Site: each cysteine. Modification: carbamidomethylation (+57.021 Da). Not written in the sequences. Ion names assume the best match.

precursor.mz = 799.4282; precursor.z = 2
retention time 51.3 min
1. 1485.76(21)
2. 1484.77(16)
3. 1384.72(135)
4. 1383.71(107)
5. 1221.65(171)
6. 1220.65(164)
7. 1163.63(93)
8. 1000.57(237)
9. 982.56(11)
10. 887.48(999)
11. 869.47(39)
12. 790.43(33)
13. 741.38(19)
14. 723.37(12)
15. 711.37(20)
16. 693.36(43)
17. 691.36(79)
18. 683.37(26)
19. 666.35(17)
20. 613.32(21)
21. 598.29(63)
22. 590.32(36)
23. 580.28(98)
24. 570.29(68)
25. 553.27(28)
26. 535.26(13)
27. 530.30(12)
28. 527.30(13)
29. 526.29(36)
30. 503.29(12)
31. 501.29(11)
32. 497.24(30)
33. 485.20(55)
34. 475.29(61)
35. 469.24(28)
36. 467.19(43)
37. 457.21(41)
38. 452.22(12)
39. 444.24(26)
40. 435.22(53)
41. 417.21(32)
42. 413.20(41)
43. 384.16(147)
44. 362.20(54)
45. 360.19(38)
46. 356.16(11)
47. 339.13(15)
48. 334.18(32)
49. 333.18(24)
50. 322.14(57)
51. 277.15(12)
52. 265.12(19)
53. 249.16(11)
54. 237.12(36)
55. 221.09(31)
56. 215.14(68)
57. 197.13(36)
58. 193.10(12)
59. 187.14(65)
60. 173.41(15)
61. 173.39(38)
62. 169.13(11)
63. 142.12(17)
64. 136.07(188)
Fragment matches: 887.48 = y8 | 1000.57 = y9 | 136.07 = immonium Y | 1221.65 = y11 isotope | 1220.65 = y11 | 384.16 = int YGY | 1384.72 = y12 isotope | 1383.71 = y12 | 580.28 = b5-18 | 1163.63 = y10 | 691.36 = y6 | 570.29 = a5 | 215.14 = b2 | 187.14 = a2 | 598.29 = b5 | 475.29 = y4 | 322.14 = int TYG | 485.20 = int TYGY | 362.20 = y3 | 435.22 = b4 | 693.36 = b6-18 | 413.20 = int PVTD | 869.47 = y8-18 | 360.19 = b3-18 | 526.29 = int PVTDL | 197.13 = b2-18 | 237.12 = int TY-28 | 590.32 = y5 | 790.43 = y7 | 417.21 = b4-18 | 334.18 = int GYL | 221.09 = int YG | 497.24 = int YGYL | 444.24 = y8^2+ | 683.37 = a6 | 613.32 = int PVTDLS | 1485.76 = y13 isotope | 711.37 = b6 | 265.12 = int TY | 1484.77 = y13 | 277.15 = int YL | 193.10 = int YG-28 | 982.56 = y9-18 | 249.16 = int YL-28
Shortlist:
1) ITYGYLPVTDLSQK	0.99
Share of listed intensity explained: 90%; Cleavages seen: 11 of 13; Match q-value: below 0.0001; Protein: Periplasmic oligopeptide-binding protein (oppA, A0A0D8FXN5); Taxon: Ferrimicrobium acidiphilum; Observed mass: 1596.842 Da; Cleavage: one end was not made by the enzyme

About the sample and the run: Sample organism: Ferrimicrobium acidiphilum DSM 19497. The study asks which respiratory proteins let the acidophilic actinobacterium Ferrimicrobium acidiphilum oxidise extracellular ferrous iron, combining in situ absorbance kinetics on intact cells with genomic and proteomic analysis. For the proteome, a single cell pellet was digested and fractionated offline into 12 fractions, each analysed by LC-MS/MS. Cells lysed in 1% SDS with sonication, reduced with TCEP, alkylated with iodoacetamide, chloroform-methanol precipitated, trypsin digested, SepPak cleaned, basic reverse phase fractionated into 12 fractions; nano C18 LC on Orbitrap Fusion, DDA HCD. Proteolysis: trypsin. Instrument: Orbitrap Fusion; fragmentation: HCD.